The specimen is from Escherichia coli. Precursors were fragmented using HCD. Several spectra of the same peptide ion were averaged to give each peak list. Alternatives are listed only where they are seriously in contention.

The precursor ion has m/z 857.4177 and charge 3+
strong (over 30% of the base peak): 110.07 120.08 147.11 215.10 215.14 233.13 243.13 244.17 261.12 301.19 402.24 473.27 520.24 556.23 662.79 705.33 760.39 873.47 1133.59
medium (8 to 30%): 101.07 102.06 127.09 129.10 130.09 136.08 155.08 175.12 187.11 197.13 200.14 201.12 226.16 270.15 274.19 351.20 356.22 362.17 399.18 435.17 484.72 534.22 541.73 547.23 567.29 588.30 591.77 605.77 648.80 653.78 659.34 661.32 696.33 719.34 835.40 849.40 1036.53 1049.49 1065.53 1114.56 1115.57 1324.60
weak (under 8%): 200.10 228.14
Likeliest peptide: IELSSAQQTDVNLPYITADATGPK with a potassium ion in place of a proton (+37.956 Da); the site is not settled (confidence 99%)
Protein match: Chaperone protein DnaK (dnaK, P0A6Y8)
Ions assigned:
101.07 immonium Q
102.06 immonium E
127.09 GP-CO internal
129.10 y1-H2O
130.09 y1-NH3
136.08 immonium Y
147.11 y1
155.08 GP internal
200.10 AQ internal
201.12 LS internal
215.14 a2
226.16 y2-H2O
228.14 y5-H2O²⁺
233.13 PY-CO internal
243.13 b2
244.17 y2
261.12 PY internal
301.19 y3
356.22 b3
402.24 y4
473.27 y5
588.30 y6
659.34 y7
661.32 PYITAD internal
760.39 y8
873.47 y9
1036.53 y10
1115.57 y11-H2O
1133.59 y11